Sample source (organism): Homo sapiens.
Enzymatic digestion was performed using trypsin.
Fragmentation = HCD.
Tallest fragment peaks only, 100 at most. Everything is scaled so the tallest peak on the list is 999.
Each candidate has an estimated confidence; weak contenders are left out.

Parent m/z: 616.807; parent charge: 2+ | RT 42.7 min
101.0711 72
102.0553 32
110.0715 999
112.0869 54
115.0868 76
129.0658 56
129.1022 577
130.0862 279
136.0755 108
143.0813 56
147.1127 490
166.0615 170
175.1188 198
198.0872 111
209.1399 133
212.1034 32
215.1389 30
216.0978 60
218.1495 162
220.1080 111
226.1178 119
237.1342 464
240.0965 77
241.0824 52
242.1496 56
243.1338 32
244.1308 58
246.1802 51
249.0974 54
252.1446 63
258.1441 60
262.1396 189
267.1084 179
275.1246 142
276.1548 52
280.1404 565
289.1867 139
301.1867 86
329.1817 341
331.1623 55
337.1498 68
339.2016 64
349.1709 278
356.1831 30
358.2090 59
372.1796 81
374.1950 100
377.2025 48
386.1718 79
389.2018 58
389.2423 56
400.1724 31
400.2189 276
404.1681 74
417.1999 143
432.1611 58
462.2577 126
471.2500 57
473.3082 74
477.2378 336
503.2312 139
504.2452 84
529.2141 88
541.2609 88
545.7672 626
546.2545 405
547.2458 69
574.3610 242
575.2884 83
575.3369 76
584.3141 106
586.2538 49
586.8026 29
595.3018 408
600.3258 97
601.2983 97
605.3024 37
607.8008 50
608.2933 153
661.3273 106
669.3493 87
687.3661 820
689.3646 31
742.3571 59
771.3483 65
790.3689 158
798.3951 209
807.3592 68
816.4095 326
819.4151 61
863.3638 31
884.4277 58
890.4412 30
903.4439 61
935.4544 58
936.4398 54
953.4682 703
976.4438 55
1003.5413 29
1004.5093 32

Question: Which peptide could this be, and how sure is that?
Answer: (carb)-VHHEPQLSDK, probability 0.99

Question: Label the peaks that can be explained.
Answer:
ion	m/z
imm. Q	101.0711
imm. E	102.0553
imm. H	110.0715
a1	115.0868
y1-H2O	129.1022
y1-NH3	130.0862
b1	143.0813
y1	147.1127
internal PQ	226.1178
internal QL	242.1496
y2-H2O	244.1308
internal HE-H2O	249.0974
a2	252.1446
y2	262.1396
internal HE	267.1084
internal HH	275.1246
b2	280.1404
internal QLS	329.1817
y3-H2O	331.1623
internal PQL	339.2016
y3	349.1709
a3	389.2018
internal HHE	404.1681
b3	417.1999
y4	462.2577
y8²⁺	477.2378
internal PQLSD	541.2609
y9²⁺	545.7672
parent-H2O²⁺	607.8008
parent-NH3²⁺	608.2933
y6	687.3661
b6	771.3483
y7-H2O	798.3951
y7	816.4095
y8-H2O	935.4544
y8-NH3	936.4398
y8	953.4682

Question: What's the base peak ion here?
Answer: m/z 110.0715 represents imm. H, namely the immonium ion of histidine.

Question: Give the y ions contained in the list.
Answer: y1, y2, y3, y4, y6, y7, y8 and y9.

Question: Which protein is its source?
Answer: Calumenin (CALU, O43852), residues 28 to 37.